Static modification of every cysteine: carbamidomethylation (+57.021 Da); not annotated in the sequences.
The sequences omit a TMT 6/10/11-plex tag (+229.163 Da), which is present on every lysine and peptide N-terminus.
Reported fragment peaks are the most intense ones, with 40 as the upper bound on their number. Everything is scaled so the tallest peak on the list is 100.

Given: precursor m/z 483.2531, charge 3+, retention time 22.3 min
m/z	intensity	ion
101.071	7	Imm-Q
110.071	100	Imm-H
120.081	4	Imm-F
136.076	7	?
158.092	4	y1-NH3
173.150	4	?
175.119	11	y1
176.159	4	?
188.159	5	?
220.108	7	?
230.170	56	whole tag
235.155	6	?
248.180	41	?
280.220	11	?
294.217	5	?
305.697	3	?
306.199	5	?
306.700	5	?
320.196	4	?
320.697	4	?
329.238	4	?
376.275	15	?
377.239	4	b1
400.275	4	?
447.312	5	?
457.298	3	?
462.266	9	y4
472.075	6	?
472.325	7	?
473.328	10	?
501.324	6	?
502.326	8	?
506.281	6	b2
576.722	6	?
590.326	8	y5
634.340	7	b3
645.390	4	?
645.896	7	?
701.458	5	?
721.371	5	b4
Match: FEQSHQSLSR (confident)
Modifications: only the fixed ones; Formula: C59[13C]4H99N18[15N]O20; Calculated monoisotopic mass: 1446.7418 Da; Precursor error: -3.0 ppm; Bond coverage: 7 of 9; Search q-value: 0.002; Observed mass: 1446.737 Da; Order not fixed by the main ion series: S7-S9

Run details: Proteins were subjected to digestion with trypsin. The instrument in this experiment was Q Exactive; ions were fragmented by HCD.